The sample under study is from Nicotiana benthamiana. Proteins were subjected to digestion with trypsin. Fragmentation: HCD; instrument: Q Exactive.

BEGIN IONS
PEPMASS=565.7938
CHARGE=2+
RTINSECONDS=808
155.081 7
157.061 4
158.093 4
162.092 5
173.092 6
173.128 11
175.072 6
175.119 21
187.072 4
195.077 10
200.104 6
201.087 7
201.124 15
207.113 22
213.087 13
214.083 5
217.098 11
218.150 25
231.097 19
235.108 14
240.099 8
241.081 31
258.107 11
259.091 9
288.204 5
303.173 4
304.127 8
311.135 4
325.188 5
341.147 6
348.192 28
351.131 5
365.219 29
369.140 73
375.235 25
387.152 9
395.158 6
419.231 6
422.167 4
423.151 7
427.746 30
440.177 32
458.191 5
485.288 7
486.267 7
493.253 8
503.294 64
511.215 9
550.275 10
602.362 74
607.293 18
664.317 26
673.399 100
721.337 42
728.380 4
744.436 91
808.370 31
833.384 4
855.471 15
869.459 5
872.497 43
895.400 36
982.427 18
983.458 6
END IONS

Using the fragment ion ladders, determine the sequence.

The 2+ precursor at m/z 565.7938 corresponds to a neutral mass of 1129.573 Da.

Series: y; read from: C-terminus; start: water plus a proton (19.018):
y1 175.119: +156.101 = R
y2 288.204: +113.085 = L/I
y3 375.235: +87.031 = S
y4 503.294: +128.059 = Q
y5 602.362: +99.068 = V
y6 673.399: +71.037 = A
y7 744.436: +71.037 = A
y8 872.497: +128.061 = Q
Subtract the last y ion from the whole peptide (MH+): 258.08 = perhaps E + E

b ladder, starting at 1.007 for a proton, read from the N-terminus:
b2 259.091: +258.084 = perhaps E + E
b3 387.152: +128.061 = Q
b4 458.191: +71.039 = A

Putting the steps together: {258.084}QAAVQSLR. This is not a full sequence. Each L may be isoleucine.

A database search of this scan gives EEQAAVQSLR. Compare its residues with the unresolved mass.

The gap of 258.084 is EE, calculated 258.085.
The whole peptide comes to 1129.573 Da, against 1129.573 measured.

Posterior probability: 99%
Explained peaks: y1-NH3 158.093, internal SL-CO 173.128, y1 175.119, internal QA 200.104, internal SL 201.124, a2 231.097, internal EQ-H2O 240.099, b2-H2O 241.081, internal EQ 258.107, b2 259.091, y2 288.204, b3-H2O 369.140, y3 375.235, b3 387.152, y8-H2O++ 427.746, b4-H2O 440.177, b4 458.191, y4-NH3 486.267, y4 503.294, b5-H2O 511.215, y5 602.362, y6 673.399, y7 744.436, y8-NH3 855.471, y8 872.497